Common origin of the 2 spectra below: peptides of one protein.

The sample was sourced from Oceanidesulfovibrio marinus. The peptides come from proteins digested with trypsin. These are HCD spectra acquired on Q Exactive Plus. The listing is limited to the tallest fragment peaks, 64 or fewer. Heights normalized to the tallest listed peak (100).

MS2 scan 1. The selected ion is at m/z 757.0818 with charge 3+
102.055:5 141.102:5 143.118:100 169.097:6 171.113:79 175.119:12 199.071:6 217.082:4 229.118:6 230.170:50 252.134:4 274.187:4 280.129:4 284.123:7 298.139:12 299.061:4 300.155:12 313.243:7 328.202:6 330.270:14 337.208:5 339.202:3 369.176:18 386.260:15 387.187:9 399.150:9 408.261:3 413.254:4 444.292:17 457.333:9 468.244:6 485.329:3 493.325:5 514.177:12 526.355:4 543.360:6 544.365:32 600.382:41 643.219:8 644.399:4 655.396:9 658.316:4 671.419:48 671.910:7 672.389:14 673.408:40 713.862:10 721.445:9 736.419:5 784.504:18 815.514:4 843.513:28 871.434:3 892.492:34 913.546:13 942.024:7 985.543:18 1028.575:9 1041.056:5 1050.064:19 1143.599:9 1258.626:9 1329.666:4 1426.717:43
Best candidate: AVESVK(tmt)PADDDELAGVGIVR
Match confidence: 99%
Annotation:
102.055,imm(E)
141.102,int PA-CO
143.118,a2
169.097,int PA
171.113,b2
175.119,y1
199.071,int ES-H2O
217.082,int ES
229.118,int VE
230.170,cleaved tag
274.187,y2
284.123,int PAD
300.155,b3
369.176,b4-H2O
387.187,b4
399.150,int PADD
413.254,b6-H2O^2
444.292,y4
457.333,int VK(tmt)
468.244,b5-H2O
514.177,int PADDD
526.355,int K(tmt)PA
543.360,y5
544.365,int SVK(tmt)
600.382,y6
643.219,int PADDDE
671.419,y7
673.408,int ESVK(tmt)
713.862,y14^2
784.504,y8
815.514,a6
843.513,b6
892.492,y15^2
913.546,y9
942.024,y16^2
985.543,y17^2
1028.575,y10
1041.056,y18-H2O^2
1050.064,y18^2
1143.599,y11
1258.626,y12
1329.666,y13
1426.717,y14

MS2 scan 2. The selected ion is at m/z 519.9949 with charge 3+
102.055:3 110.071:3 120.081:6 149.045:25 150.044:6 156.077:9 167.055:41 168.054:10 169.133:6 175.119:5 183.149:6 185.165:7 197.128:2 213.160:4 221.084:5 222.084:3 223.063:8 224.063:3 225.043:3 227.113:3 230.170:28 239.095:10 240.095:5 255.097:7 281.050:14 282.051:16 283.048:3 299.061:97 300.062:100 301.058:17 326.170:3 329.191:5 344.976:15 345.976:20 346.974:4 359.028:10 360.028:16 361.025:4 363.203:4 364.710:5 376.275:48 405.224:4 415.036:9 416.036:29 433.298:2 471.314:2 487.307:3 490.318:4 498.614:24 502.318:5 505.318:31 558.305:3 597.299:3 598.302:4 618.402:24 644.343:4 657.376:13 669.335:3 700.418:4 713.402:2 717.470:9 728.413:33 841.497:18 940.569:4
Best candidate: (tmt)-AGLEGAIVLEK(tmt)
Match confidence: 99%
Annotation:
102.055,imm(E)
230.170,cleaved tag
376.275,y1
471.314,b3
487.307,y2-H2O
505.318,y2
618.402,y3
657.376,b5
700.418,a6
717.470,y4
728.413,b6
841.497,b7
940.569,b8

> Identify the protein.
Chaperonin GroEL (groL, A0A6P1ZMB9).

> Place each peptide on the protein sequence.
AVESVKPADDDELAGVGIVR (424-443), AGLEGAIVLEK (457-467).

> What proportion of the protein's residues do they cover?
The protein has 548 residues and they cover 31 of them (6%).